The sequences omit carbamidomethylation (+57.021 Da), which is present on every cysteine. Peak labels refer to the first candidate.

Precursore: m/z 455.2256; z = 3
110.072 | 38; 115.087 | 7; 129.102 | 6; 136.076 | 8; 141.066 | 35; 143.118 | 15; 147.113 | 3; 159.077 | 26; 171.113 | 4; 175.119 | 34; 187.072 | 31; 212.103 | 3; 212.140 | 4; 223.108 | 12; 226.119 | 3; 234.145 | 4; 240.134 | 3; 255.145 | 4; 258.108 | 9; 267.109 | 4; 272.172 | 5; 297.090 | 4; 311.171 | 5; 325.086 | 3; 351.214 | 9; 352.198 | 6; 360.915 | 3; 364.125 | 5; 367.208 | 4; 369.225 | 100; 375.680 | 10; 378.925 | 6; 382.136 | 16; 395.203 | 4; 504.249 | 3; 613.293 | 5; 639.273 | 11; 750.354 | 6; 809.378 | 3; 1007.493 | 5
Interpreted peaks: 175.119 is y1 +R | 272.172 is y2 +P | 369.225 is y3 +P | 613.293 is y5 +ED | 750.354 is y6 +H | 375.680 is y6(2+) | 1007.493 is y9 +SGL | 504.249 is y9(2+) | 187.072 is b2 +AD | 258.108 is b3 +A | 255.145 is y2-17 | 351.214 is y3-18 | 352.198 is y3-17 | 159.077 is a2 | 143.118 is internal AV-28 | 171.113 is internal AV | 267.109 is internal HE | 364.125 is internal HED-18 | 382.136 is internal HED | 395.203 is internal SGLH | 110.072 is imm(H)
Peptide call: ADAVSGLHEDPPR
Est. probability: 99%
Modified residues: none; Calculated monoisotopic mass: 1362.6528 Da; Mass error: +1.6 ppm; Explained intensity: 73%; Precursor neutral mass: 1362.655 Da; Residues whose order the peaks leave open: A1-D2, S5-L7, E9-D10

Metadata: Species sampled: Rattus norvegicus. Sample conditions: method: nanoLC-MS/MS, data-dependent acquisition, label-free. Enzymatic digestion was performed using trypsin.